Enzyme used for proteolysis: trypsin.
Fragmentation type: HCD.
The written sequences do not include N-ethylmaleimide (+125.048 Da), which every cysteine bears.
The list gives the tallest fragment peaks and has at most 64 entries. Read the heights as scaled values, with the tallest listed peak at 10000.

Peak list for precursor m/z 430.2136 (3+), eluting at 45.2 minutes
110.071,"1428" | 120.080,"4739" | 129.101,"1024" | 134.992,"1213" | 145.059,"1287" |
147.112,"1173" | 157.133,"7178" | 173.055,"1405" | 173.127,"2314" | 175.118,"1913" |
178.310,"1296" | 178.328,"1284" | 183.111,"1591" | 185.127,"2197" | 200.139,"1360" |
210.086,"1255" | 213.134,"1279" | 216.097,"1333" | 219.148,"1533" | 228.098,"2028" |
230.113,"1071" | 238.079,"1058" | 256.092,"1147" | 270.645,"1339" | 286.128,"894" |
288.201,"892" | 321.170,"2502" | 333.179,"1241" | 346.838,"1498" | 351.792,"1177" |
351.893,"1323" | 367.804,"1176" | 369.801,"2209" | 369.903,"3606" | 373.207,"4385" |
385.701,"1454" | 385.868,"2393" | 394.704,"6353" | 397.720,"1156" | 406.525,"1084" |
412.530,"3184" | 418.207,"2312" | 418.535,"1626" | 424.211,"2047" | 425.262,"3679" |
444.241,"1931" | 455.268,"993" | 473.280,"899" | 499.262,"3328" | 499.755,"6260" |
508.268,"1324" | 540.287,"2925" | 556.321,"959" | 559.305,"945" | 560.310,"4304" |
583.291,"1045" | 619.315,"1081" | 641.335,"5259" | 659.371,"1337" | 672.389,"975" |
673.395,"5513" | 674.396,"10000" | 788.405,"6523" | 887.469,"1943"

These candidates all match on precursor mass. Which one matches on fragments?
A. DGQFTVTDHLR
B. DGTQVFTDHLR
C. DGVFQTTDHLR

Choice B (DGTQVFTDHLR).

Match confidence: 99%
Fragment annotation:
788.405	y6
394.704	y6^2+
499.755	y8-NH3^2+
641.335	y5
120.080	immonium F
425.262	y3
499.262	y8-H2O^2+
540.287	y4
321.170	y5^2+
424.211	parent-H2O^3+
887.469	y7
444.241	y7^2+
175.118	y1
385.701	y6-H2O^2+
110.071	immonium H
173.055	b2
270.645	y4^2+
508.268	y8^2+
145.059	a2
213.134	y3^2+
256.092	b3-H2O
230.113	internal-TQ
288.201	y2